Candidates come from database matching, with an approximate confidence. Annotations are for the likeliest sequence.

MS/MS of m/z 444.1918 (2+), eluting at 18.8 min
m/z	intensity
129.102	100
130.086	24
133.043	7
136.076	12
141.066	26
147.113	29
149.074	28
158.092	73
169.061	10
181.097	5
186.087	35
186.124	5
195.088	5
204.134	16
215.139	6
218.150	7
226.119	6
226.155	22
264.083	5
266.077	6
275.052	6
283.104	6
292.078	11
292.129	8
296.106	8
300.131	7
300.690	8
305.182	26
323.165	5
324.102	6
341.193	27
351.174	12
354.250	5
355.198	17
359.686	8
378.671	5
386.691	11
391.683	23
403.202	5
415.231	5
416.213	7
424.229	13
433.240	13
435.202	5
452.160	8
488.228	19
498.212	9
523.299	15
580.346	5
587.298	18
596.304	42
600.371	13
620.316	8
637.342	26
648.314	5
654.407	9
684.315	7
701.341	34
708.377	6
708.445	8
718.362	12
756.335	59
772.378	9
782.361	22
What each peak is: y1 = 147.113 | y2 = 218.150 | y3 = 305.182 | y4 = 433.240 | y5 = 596.304 | y6 = 756.335 | y6^2 = 378.671 | b2 = 292.078 | y1-18 = 129.102 | y1-17 = 130.086 | y4-18 = 415.231 | y4-17 = 416.213 | a2 = 264.083 | internal C(cam)YQ = 452.160 | imm. C(cam) = 133.043 | imm. Y = 136.076
Rank 1: MC(cam)YQSAK
Match probability: 99%
Mods: carbamidomethylation on C2
Formula: C36H58N10O12S2
Calculated monoisotopic mass: 886.3677 Da
Error: +1.5 ppm
Cleavages seen: 6 of 6
Protein match: Coatomer subunit beta' (LOC113504086, A0A7E5WNS7)
Residues: 705-711
Species: Trichoplusia ni
Measured neutral mass: 886.369 Da
Order taken from the database: none

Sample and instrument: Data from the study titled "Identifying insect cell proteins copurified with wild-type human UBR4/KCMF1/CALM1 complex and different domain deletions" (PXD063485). Sample: Trichoplusia ni. Conditions of this sample: strain: High Five cells; material: purified recombinant human UBR4/KCMF1/CALM1 complex with copurified insect proteins; extract: HisTrap affinity and size-exclusion purification. Protein digestion was performed with trypsin. Measured on Orbitrap Exploris 480 (HCD).